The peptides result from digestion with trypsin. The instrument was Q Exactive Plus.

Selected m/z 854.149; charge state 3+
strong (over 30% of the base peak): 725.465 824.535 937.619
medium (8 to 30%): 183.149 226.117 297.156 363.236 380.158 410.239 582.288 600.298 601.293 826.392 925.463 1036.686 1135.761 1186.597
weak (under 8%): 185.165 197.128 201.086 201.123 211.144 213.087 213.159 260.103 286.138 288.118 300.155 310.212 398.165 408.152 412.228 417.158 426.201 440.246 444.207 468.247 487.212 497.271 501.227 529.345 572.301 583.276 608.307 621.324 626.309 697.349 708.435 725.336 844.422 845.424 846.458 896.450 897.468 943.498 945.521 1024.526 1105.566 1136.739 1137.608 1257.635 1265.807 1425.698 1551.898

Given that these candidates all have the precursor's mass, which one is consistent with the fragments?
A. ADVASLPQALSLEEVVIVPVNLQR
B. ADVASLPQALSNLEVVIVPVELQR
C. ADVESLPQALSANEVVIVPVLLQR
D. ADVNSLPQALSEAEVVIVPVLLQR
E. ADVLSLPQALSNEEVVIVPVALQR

D fits best.

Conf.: 99%
Fragment matches: y6 725.465, y8 937.619, y7 824.535, y9 1036.686, int(PQA) 297.156, b6 600.298, int(PQ) 226.117, y10 1135.761, y6++ 363.236, int(LPQA) 410.239, b6-H2O 582.288, int(LP-CO) 183.149, b7 697.349, b6-NH3 583.276, y14 1551.898, y4 529.345, int(PQALSE) 626.309, int(VI) 213.159, int(VP) 197.128, b5 487.212, int(IVP) 310.212, int(AEV) 300.155, int(SEAE) 417.158, int(EA) 201.086, a6 572.301, b14 1425.698, int(PQALS) 497.271, int(SL) 201.123, int(LP) 211.144, int(SEA) 288.118, int(VI-CO) 185.165, b9 896.450, b3 286.138, y6-NH3 708.435